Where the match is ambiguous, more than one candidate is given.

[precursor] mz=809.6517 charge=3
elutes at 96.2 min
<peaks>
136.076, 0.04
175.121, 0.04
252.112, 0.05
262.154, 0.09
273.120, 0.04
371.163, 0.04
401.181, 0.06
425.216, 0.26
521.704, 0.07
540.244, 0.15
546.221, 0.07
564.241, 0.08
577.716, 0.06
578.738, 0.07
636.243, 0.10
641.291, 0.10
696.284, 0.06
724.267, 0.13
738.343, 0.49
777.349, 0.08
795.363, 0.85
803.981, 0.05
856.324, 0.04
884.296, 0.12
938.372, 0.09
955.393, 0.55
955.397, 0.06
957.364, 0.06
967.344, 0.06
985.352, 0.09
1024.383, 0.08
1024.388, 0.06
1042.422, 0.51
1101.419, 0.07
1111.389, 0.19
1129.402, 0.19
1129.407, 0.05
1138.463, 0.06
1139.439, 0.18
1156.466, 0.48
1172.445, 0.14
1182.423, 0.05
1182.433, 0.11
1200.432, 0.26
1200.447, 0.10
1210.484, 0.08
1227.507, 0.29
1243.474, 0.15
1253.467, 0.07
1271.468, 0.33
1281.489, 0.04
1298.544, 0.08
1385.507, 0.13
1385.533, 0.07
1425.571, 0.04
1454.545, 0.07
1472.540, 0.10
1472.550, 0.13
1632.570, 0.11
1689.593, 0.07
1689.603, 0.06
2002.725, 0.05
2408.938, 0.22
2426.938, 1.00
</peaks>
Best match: EDRYC(cam)C(cam)TGSAANSC(cam)GPTDYSR
Conf.: confident
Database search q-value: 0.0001 | Precursor neutral mass: 2425.933 Da
Matched peaks:
<peaks>
136.076, 0.04 immonium Y
175.121, 0.04 y1
252.112, 0.05 ?
262.154, 0.09 y2
273.120, 0.04 int. ANS
371.163, 0.04 ?
401.181, 0.06 b3
425.216, 0.26 y3
521.704, 0.07 ?
540.244, 0.15 y4
546.221, 0.07 b4-H2O
564.241, 0.08 b4
577.716, 0.06 ?
578.738, 0.07 y10²⁺
636.243, 0.10 b11²⁺
641.291, 0.10 y5
696.284, 0.06 ?
724.267, 0.13 b5
738.343, 0.49 y6
777.349, 0.08 y7-H2O
795.363, 0.85 y7
803.981, 0.05 parent-NH3³⁺
856.324, 0.04 ?
884.296, 0.12 b6
938.372, 0.09 y8-NH3
955.393, 0.55 y8
955.397, 0.06 ?
957.364, 0.06 ?
967.344, 0.06 b7-H2O
985.352, 0.09 b7
1024.383, 0.08 ?
1024.388, 0.06 ?
1042.422, 0.51 y9
1101.419, 0.07 ?
1111.389, 0.19 b9-H2O
1129.402, 0.19 b9
1129.407, 0.05 ?
1138.463, 0.06 y10-H2O
1139.439, 0.18 y10-NH3
1156.466, 0.48 y10
1172.445, 0.14 a10
1182.423, 0.05 ?
1182.433, 0.11 b10-H2O
1200.432, 0.26 ?
1200.447, 0.10 b10
1210.484, 0.08 y11-NH3
1227.507, 0.29 y11
1243.474, 0.15 ?
1253.467, 0.07 b11-H2O
1271.468, 0.33 b11
1281.489, 0.04 ?
1298.544, 0.08 y12
1385.507, 0.13 ?
1385.533, 0.07 b12
1425.571, 0.04 y14-NH3
1454.545, 0.07 b13-H2O
1472.540, 0.10 ?
1472.550, 0.13 b13
1632.570, 0.11 b14
1689.593, 0.07 ?
1689.603, 0.06 b15
2002.725, 0.05 b18
2408.938, 0.22 ?
2426.938, 1.00 parent
</peaks>

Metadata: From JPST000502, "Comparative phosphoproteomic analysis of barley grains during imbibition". Embryos from imbibed half-grains were extracted in 8 M urea, digested with Lys-C and trypsin, and SDB-XC desalted. Phosphopeptides were enriched by HAMMOC titania tips and analysed by LC-MS/MS on a TripleTOF 5600. Proteolytic enzyme: trypsin. The measurements were made on TripleTOF 5600.